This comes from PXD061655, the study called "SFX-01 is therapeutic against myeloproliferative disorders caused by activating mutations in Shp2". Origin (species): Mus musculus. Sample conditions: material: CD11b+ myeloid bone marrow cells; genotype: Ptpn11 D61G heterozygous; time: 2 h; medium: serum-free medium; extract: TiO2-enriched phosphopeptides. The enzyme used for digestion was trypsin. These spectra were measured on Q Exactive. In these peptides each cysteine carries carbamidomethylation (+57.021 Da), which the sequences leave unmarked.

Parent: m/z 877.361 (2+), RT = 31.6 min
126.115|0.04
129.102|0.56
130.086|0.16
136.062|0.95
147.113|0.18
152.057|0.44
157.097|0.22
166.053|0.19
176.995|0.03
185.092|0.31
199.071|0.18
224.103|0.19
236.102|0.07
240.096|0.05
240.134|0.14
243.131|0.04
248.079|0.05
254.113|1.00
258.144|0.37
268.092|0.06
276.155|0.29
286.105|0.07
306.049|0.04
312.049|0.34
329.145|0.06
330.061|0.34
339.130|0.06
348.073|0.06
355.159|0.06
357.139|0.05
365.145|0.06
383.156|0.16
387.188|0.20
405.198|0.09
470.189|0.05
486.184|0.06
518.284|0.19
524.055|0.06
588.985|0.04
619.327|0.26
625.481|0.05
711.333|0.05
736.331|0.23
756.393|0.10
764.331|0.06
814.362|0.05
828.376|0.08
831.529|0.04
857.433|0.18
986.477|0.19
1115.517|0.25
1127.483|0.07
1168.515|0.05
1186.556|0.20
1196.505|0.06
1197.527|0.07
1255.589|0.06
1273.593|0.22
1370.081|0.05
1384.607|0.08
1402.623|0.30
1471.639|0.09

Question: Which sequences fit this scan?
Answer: SPS[Phospho]ESAEETHTLEEK
Estimated confidence: high
Alternative assignments: none close

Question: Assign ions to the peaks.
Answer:
* 147.11 = y1+
* 276.16 = y2+
* 405.20 = y3+
* 518.28 = y4+
* 619.33 = y5+
* 756.39 = y6+
* 857.43 = y7+
* 986.48 = y8+
* 1115.52 = y9+
* 1186.56 = y10+
* 1273.59 = y11+
* 1402.62 = y12+
* 185.09 = b2+
* 129.10 = y1-H2O+
* 130.09 = y1-NH3+
* 258.14 = y2-H2O+
* 387.19 = y3-H2O+
* 1255.59 = y11-H2O+
* 1384.61 = y12-H2O+
* 1471.64 = y13-H3PO4+
* 736.33 = y13-H3PO4++
* 254.11 = b3-H3PO4+
* 383.16 = b4-H3PO4+
* 470.19 = b5-H3PO4+
* 157.10 = a2+
* 828.38 = prec-H3PO4++
* 243.13 = LE internal

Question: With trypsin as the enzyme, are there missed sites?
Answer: No.

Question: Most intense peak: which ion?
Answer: What appears at m/z 254.113 is b3-H3PO4+, namely the first 3 residues (SPS), charge 1+ after loss of phosphoric acid.

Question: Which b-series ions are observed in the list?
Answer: b2.